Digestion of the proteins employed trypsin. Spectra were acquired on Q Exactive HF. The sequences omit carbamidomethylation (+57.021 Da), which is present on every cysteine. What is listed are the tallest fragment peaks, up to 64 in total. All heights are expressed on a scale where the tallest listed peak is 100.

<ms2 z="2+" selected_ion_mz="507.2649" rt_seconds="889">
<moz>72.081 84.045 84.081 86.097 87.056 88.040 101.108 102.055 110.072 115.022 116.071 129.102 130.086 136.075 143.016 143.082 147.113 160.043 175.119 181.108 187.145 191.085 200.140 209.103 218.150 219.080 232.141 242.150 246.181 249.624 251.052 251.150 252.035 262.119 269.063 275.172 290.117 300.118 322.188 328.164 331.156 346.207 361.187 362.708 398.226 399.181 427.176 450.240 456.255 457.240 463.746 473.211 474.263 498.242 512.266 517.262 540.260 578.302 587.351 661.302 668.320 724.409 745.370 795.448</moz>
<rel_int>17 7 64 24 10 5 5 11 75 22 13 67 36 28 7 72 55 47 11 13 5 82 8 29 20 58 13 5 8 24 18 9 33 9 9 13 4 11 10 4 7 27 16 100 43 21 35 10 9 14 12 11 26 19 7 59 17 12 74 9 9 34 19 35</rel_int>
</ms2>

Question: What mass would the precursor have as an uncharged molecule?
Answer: The neutral mass is 1012.515 Da, from (m/z − 1.00728) × 2.

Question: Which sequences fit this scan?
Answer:
- SMAHIQAGAK, almost certain, 99%

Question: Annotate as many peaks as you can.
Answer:
84.045 → imm(Q-NH3)
84.081 → imm(K-NH3)
86.097 → imm(L/I)
101.108 → imm(K)
110.072 → imm(H)
129.102 → y1-H2O
130.086 → y1-NH3
147.113 → y1
181.108 → internal-AH-CO
191.085 → a2
200.140 → y2-H2O
209.103 → internal-AH
218.150 → y2
219.080 → b2
242.150 → internal-IQ
251.150 → internal-HI
262.119 → a3
275.172 → y3
290.117 → b3
322.188 → internal-AHI
328.164 → internal-QAGA
346.207 → y4
362.708 → y7++
398.226 → y8++
399.181 → a4
427.176 → b4
457.240 → y5-NH3
463.746 → y9++
474.263 → y5
512.266 → a5
540.260 → b5
587.351 → y6
668.320 → b6
724.409 → y7
795.448 → y8

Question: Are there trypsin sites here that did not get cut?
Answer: Missed sites: 0.